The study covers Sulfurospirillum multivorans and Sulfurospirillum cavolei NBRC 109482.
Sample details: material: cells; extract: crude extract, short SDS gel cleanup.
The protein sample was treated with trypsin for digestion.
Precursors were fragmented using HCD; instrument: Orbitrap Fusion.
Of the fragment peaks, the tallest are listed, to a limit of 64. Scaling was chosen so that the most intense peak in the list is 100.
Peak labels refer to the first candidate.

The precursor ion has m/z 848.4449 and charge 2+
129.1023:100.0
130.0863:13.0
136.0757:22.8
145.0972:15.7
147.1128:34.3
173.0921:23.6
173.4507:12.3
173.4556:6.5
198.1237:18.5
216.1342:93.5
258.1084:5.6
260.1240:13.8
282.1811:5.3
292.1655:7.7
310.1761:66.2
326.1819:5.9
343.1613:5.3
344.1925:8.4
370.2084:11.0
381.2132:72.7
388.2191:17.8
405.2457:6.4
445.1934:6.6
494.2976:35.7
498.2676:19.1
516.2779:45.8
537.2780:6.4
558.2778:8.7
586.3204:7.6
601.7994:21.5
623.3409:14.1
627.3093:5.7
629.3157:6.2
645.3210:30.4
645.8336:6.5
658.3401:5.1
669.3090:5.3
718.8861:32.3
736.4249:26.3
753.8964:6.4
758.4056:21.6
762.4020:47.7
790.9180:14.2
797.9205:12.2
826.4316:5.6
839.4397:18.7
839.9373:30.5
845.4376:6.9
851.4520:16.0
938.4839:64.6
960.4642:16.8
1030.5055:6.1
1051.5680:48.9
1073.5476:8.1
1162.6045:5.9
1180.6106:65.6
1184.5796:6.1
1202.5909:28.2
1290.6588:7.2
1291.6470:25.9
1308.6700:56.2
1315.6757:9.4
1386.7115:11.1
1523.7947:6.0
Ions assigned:
y1: 147.1128
y2: 310.1761
y3: 381.2132
y4: 494.2976
y5: 623.3409
y6: 736.4249
y7: 851.4520
y8: 938.4839
y9: 1051.5680
y10: 1180.6106
y11: 1308.6700
y12^2: 718.8861
y13: 1523.7947
y13^2: 762.4020
y14^2: 797.9205
b2: 173.0921
b3: 260.1240
b4: 388.2191
b5: 516.2779
b6: 645.3210
b7: 758.4056
b8: 845.4376
b9: 960.4642
b10: 1073.5476
b10^2: 537.2780
b11: 1202.5909
b11^2: 601.7994
b12: 1315.6757
b12^2: 658.3401
b13: 1386.7115
y1-H2O: 129.1023
y1-NH3: 130.0863
y2-H2O: 292.1655
y10-H2O: 1162.6045
y11-H2O: 1290.6588
y11-NH3: 1291.6470
y11-H2O^2: 645.8336
b4-H2O: 370.2084
b5-H2O: 498.2676
b6-H2O: 627.3093
b11-H2O: 1184.5796
a2: 145.0972
parent-H2O^2: 839.4397
parent-NH3^2: 839.9373
SK-H2O internal: 198.1237
SK internal: 216.1342
QE internal: 258.1084
SKQ-H2O internal: 326.1819
SKQ internal: 344.1925
ELSD internal: 445.1934
immonium Y: 136.0757
Peptide call: TASKQELSDLEIAYK 99%
Mods: none; Chemical formula: C74H122N18O27; Calculated mass: 1694.8727 Da; Share of listed intensity explained: 93%; Protein: Bifunctional purine biosynthesis protein PurH (purH, A0AA86AM24); Precursor neutral mass: 1694.875 Da; Order not shown by the fragments: none